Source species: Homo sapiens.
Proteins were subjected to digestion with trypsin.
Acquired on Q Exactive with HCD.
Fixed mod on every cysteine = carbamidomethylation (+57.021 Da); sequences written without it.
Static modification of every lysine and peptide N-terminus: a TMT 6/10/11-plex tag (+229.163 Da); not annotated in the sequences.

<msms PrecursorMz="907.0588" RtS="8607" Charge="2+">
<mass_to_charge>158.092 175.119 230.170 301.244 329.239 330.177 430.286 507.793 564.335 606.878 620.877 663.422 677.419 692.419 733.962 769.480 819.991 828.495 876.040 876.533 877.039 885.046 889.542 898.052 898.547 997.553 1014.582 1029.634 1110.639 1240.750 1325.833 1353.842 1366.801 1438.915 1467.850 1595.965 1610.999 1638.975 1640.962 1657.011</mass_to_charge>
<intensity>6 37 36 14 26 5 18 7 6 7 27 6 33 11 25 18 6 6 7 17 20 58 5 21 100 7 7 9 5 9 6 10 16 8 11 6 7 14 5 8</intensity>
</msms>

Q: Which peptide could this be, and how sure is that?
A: VTPTRTEIIILATR, firm

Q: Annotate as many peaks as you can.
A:
y(1)-NH3 158.092
y(1) 175.119
whole tag 230.170
a(1) 301.244
b(1) 329.239
y(3)-NH3 330.177
b(2) 430.286
b(7)++ 507.793
b(8)++ 564.335
b(9)++ 620.877
b(10)++ 677.419
y(12)++ 692.419
b(11)++ 733.962
b(12)++ 769.480
precursor-H2O++ 898.052
precursor-NH3++ 898.547
b(7)-NH3 997.553
b(7) 1014.582
y(9) 1029.634
b(8)-NH3 1110.639
b(9) 1240.750
a(10) 1325.833
b(10) 1353.842
y(12)-NH3 1366.801
y(13)-NH3 1467.850

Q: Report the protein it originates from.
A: Small ribosomal subunit protein uS3 (RPS3, P23396), residues 41 to 54.

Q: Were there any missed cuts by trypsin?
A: After R5; 1 in total.